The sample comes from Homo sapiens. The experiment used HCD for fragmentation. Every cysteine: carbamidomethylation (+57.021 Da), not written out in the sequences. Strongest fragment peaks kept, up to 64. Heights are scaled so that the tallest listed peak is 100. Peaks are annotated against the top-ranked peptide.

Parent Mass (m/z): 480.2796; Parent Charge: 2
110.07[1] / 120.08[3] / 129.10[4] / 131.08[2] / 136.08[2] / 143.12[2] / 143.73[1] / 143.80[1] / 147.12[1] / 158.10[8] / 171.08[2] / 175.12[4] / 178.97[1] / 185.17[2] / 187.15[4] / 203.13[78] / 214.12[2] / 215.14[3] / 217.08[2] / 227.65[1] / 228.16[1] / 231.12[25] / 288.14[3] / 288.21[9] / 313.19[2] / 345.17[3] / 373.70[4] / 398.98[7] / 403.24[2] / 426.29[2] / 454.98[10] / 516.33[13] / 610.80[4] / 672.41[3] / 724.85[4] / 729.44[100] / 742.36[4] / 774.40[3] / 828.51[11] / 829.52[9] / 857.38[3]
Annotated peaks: y(1) 175.12 | y(2) 288.21 | y(3) 403.24 | y(4) 516.33 | y(5) 672.41 | y(6) 729.44 | y(7) 828.51 | b(2) 231.12 | b(3) 288.14 | a(2) 203.13 | int(VGRL) 426.29
ID: MVGRLN[Deamidated]IR 80%
Measured neutral mass: 958.545 Da